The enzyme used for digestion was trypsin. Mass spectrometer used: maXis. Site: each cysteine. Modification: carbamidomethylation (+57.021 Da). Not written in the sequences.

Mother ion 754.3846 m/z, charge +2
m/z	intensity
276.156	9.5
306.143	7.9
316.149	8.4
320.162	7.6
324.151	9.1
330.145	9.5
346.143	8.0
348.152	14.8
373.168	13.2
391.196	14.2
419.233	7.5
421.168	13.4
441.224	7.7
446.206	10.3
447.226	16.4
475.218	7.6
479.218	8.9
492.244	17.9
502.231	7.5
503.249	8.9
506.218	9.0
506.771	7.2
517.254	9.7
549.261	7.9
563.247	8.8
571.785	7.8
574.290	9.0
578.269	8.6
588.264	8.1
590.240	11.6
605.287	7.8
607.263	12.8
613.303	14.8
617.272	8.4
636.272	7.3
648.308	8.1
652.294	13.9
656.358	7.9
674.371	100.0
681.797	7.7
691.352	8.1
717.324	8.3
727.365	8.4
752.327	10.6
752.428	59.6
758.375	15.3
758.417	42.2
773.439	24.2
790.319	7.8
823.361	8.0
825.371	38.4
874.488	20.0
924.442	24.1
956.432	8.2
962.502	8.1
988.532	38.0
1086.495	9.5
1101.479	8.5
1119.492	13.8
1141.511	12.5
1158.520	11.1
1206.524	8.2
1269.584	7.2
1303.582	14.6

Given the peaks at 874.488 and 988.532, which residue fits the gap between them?
The residue matching the gap of 114.044 is asparagine (N), residue mass 114.043.

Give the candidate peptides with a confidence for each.
FGTDVNTVPSTIEK [99%]

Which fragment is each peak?
276.156 = y2 | 306.143 = b3 | 316.149 = TDV internal | 421.168 = b4 | 502.231 = b5-H2O | 656.358 = y6-H2O | 674.371 = y6 | 717.324 = b7-H2O | 773.439 = y7 | 874.488 = y8 | 988.532 = y9

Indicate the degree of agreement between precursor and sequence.
Since the calculated m/z is 754.3856, the error works out to -1.3 ppm.

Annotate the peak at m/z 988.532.
mz=988.532; ion=y9; description=the last 9 residues (NTVPSTIEK), charge 1+